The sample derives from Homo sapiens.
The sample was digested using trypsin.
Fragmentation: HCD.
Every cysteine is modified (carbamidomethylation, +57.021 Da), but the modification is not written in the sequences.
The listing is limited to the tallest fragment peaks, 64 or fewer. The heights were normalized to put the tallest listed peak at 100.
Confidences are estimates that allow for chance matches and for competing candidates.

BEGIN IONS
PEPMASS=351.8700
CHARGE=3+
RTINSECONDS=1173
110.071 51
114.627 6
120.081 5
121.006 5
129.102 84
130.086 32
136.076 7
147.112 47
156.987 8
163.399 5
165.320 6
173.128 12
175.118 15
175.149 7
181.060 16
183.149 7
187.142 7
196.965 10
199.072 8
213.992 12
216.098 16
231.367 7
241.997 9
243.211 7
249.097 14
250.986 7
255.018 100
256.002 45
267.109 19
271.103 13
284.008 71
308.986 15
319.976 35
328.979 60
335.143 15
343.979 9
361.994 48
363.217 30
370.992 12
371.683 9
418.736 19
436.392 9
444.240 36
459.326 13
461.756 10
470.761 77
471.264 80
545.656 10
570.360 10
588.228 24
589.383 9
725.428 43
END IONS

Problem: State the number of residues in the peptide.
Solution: It contains 9 residues.

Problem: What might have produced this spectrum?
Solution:
1. ISQHEAKIK [fairly confident]

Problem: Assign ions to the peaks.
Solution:
147.112	y1
459.326	y4
725.428	y6
363.217	y6^2
470.761	y8^2
129.102	y1-H2O
130.086	y1-NH3
570.360	y5-H2O
418.736	y7-NH3^2
461.756	y8-H2O^2
173.128	a2
110.071	H immonium
471.264	y8^2 13C